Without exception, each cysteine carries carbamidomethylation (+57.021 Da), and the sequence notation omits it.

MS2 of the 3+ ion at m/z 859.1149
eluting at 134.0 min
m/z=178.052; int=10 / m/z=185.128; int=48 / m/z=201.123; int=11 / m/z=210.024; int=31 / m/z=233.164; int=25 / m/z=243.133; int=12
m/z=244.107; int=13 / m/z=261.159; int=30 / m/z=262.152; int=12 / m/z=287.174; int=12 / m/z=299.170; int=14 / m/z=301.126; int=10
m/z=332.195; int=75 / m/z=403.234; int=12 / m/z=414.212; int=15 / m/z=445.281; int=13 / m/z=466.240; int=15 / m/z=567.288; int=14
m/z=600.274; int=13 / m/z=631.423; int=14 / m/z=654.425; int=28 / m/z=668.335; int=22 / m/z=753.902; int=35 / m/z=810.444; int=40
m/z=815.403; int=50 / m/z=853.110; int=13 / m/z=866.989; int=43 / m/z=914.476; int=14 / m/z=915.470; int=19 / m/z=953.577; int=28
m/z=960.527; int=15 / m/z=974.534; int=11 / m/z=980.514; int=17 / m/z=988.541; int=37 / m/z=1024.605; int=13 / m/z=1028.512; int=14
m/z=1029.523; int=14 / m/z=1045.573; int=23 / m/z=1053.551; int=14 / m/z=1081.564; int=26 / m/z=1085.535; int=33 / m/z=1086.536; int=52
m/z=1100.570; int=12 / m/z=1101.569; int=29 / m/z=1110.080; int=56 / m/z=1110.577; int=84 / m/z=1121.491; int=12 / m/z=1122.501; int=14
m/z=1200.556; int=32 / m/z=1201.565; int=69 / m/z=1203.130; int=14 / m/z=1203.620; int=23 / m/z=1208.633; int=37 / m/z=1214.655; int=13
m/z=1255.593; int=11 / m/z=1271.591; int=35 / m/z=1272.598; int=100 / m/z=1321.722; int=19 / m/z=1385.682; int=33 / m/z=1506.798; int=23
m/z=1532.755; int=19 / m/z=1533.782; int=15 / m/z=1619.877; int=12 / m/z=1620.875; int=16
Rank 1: GLWGGEGWILGQIYANNDKLSKR
ID confidence: 0.98
Could also be: none
Modified residues: none; Chemical formula: C117H179N33O33; Calculated mass: 2574.3343 Da; Precursor mass error: -4.4 ppm; Matched intensity: 35%; Backbone bonds with an ion: 11 of 22; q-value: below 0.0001; Protein's organism: Homo sapiens; Stretches of unproven order: G1-W3, G5-E6, G7-W8, G11-Q12, N16-D18, K19-R23
Interpreted peaks: y20^2 M+1 (1110.577), y20^2 (1110.080), y15^2 (866.989), y14^2 (810.444), y17^2 (988.541), y10 (1208.633), y13^2 (753.902), y20-NH3^2 (1101.569), y19^2 (1081.564), y13 (1506.798), y9 (1045.573), y11 (1321.722), y14 M+1 (1620.875), b4 (414.212), LGQ internal (299.170), y5 (631.423), precursor-H2O^3 (853.110), b6 (600.274), y14 (1619.877), y8 (974.534), WGG internal (301.126)
Looks chimeric with: TFSHELSDFGLESTAGEIPVVAIR, charge 3, m/z 859.11; its peaks: y6 (654.425), y9 (953.577), y10 (1024.605), b10 (1121.491)

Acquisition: Organisms in this study: Homo sapiens and Mus musculus. Enzyme: trypsin. These spectra were measured on Q Exactive.